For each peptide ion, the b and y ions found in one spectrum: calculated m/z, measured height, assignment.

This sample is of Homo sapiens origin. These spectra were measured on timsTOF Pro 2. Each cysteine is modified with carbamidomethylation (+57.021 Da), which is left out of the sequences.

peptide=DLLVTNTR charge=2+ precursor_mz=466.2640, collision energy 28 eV
229.1183 16 b2
342.2024 20 b3
390.2096 12 y3
441.2708 6 b4
491.2572 56 y4
590.3256 100 y5
703.4097 74 y6

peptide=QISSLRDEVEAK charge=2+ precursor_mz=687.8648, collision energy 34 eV
218.1499 61 y2
329.1819 58 b3
575.3035 57 y5
690.3304 24 y6
846.4316 58 y7
929.4687 68 b8
959.5156 36 y8
1028.5371 68 b9
1133.5797 100 y10
1157.5797 26 b10
1228.6168 48 b11
1246.6637 64 y11

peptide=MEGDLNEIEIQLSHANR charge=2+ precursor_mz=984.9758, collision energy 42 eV
289.1619 100 y2
318.1118 50 b3
360.1990 52 y3
497.2579 46 y4
584.2899 54 y5
660.2657 66 b6
697.3740 23 y6
789.3083 51 b7
825.4326 69 y7
1031.4351 21 b9
1067.5592 27 y9
1144.5190 75 b10
1309.6859 49 y11
1423.7288 24 y12

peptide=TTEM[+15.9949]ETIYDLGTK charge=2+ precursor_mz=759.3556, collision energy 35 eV
248.1605 35 y2
305.1819 74 y3
332.1452 61 b3
418.2660 36 y4
479.1806 59 b4
533.2930 80 y5
608.2232 38 b5
696.3563 100 y6
709.2709 17 b6
809.4404 71 y7
822.3550 33 b7
910.4880 42 y8
1039.5306 46 y9
1100.4452 47 b9
1186.5660 34 y10
1213.5293 17 b10
1315.6086 26 y11
1371.5984 10 b12

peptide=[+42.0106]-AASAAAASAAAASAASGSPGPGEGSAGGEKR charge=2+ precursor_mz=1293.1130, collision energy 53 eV
414.1983 85 b5
485.2354 100 b6
546.2994 18 y5
556.2726 84 b7
785.3788 71 b10
927.4531 91 b12
1285.6132 85 y14
1342.6346 96 y15
1429.6666 55 y16

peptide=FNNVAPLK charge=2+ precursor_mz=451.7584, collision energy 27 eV
260.1969 30 y2
262.1186 30 b2
357.2496 33 y3
376.1615 39 b3
428.2867 27 y4
475.2299 12 b4
527.3552 20 y5
546.2671 22 b5
641.3981 100 y6
643.3198 30 b6
755.4410 58 y7

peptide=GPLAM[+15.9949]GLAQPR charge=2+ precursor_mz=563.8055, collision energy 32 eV
268.1656 29 b3
339.2027 32 b4
400.2303 25 y3
656.3436 37 b7
788.4083 100 y7
859.4454 50 y8

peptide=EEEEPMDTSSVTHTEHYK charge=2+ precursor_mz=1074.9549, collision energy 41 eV
447.2350 100 y3
517.1777 29 b4
576.2776 27 y4
677.3253 40 y5
860.2979 27 b7
915.4319 29 y7
961.3455 27 b8
1014.5003 63 y8

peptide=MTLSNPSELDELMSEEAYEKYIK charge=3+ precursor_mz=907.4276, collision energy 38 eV
260.1969 19 y2
346.1795 20 b3
423.2602 18 y3
433.2115 17 b4
547.2545 81 b5
551.3552 19 y4
586.7953 24 y9^2
644.3073 14 b6
680.3978 13 y5
752.3736 13 y12^2
816.8949 14 y13^2
843.4611 7 y6
860.3818 21 b8
874.4084 16 y14^2
914.4982 13 y7
930.9504 4 y15^2
973.4659 23 b9
995.4717 7 y16^2
1038.9877 11 y17^2
1087.5142 100 y18^2
1088.4928 23 b10
1144.5355 20 y19^2
1188.0516 26 y20^2
1244.5936 15 y21^2
1259.6154 8 y10
1287.5850 14 b22^2
1295.1174 18 y22^2
1503.7400 11 y12